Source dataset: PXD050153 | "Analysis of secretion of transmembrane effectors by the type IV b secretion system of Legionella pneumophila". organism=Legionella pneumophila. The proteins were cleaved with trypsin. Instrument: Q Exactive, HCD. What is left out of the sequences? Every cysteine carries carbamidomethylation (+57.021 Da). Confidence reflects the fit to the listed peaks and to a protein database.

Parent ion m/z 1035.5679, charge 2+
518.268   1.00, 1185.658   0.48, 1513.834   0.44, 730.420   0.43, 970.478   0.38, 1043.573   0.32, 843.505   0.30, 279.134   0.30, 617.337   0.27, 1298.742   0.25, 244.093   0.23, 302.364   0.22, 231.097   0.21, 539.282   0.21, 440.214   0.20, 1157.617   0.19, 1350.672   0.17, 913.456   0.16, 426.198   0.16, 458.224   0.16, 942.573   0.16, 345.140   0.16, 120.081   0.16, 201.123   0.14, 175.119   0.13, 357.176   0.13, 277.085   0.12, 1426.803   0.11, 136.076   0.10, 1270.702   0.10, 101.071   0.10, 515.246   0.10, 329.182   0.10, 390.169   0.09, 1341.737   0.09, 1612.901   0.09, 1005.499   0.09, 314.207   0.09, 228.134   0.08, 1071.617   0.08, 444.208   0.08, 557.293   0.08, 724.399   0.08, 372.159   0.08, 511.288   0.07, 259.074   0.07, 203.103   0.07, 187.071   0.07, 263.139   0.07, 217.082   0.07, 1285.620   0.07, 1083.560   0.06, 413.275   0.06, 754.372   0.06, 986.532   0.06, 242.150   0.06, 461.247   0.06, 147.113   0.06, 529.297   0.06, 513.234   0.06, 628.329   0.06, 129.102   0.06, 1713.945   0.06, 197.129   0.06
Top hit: DAGLTVSQINEVILVGGQTR
Probability: 99%
Mods: none
Chemical formula: C88H152N26O31
Theoretical neutral mass: 2069.1117 Da
Mass error: +4.6 ppm
Bonds covered: 16 of 19
Order taken from the database: D1-A2, G17-T19
Fragment matches: {"101.071": "Q immonium", "175.119": "y1", "187.071": "b2", "201.123": "internal TV", "228.134": "internal IN", "242.150": "internal QI", "244.093": "b3", "314.207": "internal LTV", "329.182": "a4", "357.176": "b4", "440.214": "b5-H2O", "458.224": "b5", "461.247": "y4", "518.268": "y5", "529.297": "a6", "539.282": "b6-H2O", "557.293": "b6", "617.337": "y6", "730.420": "y7", "754.372": "b8-H2O", "843.505": "y8", "942.573": "y9", "1071.617": "y10", "1185.658": "y11", "1298.742": "y12", "1426.803": "y13", "1513.834": "y14", "1612.901": "y15", "1713.945": "y16"}